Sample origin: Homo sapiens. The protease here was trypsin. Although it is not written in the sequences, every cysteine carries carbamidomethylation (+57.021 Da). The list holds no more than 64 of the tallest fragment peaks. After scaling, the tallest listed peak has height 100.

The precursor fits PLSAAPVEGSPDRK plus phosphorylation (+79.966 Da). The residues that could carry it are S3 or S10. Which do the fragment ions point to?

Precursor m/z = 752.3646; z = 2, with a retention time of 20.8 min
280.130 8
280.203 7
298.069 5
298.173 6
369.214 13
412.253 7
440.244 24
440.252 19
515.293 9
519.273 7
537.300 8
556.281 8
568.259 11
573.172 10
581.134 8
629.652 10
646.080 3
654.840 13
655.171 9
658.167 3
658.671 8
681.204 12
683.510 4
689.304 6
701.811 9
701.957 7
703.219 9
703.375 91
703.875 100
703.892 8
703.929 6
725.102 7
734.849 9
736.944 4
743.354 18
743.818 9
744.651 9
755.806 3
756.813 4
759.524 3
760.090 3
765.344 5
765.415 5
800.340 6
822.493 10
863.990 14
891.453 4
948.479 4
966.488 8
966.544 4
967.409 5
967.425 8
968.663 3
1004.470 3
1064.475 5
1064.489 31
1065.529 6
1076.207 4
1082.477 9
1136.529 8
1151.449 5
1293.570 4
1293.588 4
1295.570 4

Position of the modification: S10. Written out: PLSAAPVEGS[Phospho]PDRK. The evidence from b4 at 369.214, b5 at 440.252 and y10++ at 568.259 fits S10 and not S3.

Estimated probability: 0.99
Explained peaks: prec-H3PO4++ isotope = 703.875, prec-H3PO4++ = 703.375, b5 = 440.252, prec-H2O++ = 743.354, y13-H3PO4++ = 654.840, b4 = 369.214, y10++ = 568.259, y4 = 515.293, y9-H3PO4 = 966.488, b6 = 537.300, y8 = 967.425, y10-H3PO4++ = 519.273, a5 = 412.253, b3 = 298.173, b8 = 765.415, y9 = 1064.475, y12 = 1293.588, b10-H3PO4 = 891.453